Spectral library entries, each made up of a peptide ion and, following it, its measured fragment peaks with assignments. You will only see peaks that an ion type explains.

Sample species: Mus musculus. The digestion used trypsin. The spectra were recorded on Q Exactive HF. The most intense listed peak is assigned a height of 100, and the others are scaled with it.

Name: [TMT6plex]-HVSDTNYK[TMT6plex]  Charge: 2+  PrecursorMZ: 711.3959
110.072  6 [immonium H]
136.076  1 [immonium Y]
216.098  1 [internal TN]
230.171  100 [tag ion]
339.235  21 [a1]
367.230  48 [b1]
376.276  18 [y1]
438.303  6 [a2]
466.299  18 [b2]
535.318  1 [b3-H2O]
539.340  13 [y2]
553.331  4 [b3]
636.359  2 [y3-NH3]
650.348  1 [b4-H2O]
653.384  6 [y3]
668.358  20 [b4]
702.883  1 [precursor-NH3^2]
751.393  1 [b5-H2O]
754.431  20 [y4]
769.407  2 [b5]
855.453  2 [a6]
869.458  4 [y5]
883.449  7 [b6]
938.478  2 [y6-H2O]
939.466  1 [y6-NH3]
956.491  17 [y6]
1018.520  3 [a7]
1037.544  1 [y7-H2O]
1038.531  2 [y7-NH3]
1046.510  2 [b7]
1055.560  13 [y7]
Reliability: 99%